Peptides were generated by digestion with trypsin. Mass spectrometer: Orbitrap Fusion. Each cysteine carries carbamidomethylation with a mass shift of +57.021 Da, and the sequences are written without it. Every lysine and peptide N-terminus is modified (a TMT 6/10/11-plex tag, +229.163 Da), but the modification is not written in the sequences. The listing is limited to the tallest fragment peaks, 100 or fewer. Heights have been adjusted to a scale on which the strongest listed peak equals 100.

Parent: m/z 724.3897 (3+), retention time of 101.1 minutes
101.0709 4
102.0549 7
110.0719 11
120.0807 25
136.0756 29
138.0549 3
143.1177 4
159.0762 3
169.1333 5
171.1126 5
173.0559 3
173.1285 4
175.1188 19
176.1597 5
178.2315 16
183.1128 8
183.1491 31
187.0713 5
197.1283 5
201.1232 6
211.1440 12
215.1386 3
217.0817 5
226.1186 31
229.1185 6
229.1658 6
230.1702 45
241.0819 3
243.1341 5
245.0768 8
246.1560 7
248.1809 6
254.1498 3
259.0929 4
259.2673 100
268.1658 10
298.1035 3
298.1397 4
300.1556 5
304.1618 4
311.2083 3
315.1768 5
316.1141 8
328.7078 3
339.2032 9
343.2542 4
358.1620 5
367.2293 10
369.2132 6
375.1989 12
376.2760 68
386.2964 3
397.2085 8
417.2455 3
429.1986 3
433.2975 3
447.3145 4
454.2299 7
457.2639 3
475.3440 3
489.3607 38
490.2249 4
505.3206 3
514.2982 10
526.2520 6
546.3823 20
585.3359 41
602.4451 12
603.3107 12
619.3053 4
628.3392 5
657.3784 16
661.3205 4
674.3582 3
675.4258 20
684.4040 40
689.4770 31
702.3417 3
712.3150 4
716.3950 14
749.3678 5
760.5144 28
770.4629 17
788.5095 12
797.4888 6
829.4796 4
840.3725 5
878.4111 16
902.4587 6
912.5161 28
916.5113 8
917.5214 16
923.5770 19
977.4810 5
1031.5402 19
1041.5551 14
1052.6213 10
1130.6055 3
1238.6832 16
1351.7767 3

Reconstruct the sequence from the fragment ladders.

The precursor m/z of 724.3897 at charge 3+ translates to a neutral mass of 2170.147 Da.

Series: y; read from: C-terminus; start: water plus a proton (19.018):
y1 175.1188: +156.1010 = R
y2 246.1560: +71.0372 = A
y3 375.1989: +129.0429 = E
y4 490.2249: +115.0260 = D
y5 603.3107: +113.0858 = L/I
y6 716.3950: +113.0843 = L/I
y7 829.4796: +113.0846 = L/I
y8 916.5113: +87.0317 = S
y9 1031.5402: +115.0289 = D
y10 1130.6055: +99.0653 = V
The last y ion falls 1040.55 short of MH+, which corresponds to an open gap

For the b series, read from the N-terminus and start from a proton (1.007):
b1 367.2293: +366.2220 = H with the terminal +229.16
b2 514.2982: +147.0689 = F
b3 585.3359: +71.0377 = A
b4 684.4040: +99.0681 = V
b5 797.4888: +113.0848 = L/I
b6 912.5161: +115.0273 = D
b7 1041.5551: +129.0390 = E

Matched to HFAVIDEVDSILIDEAR, 2170.147 Da calc. The ladders do not distinguish L from I.

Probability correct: 99%
Ions assigned:
102.05  immonium E
110.07  immonium H
120.08  immonium F
175.12  y1
230.17  cleaved tag
246.16  y2
298.10  DEA-H2O internal
316.11  DEA internal
358.16  IDE internal
367.23  b1
375.20  y3
429.20  IDEA internal
490.22  y4
514.30  b2
585.34  b3
603.31  y5
684.40  b4
716.40  y6
797.49  b5
829.48  y7
912.52  b6
916.51  y8
1031.54  y9
1041.56  b7
1130.61  y10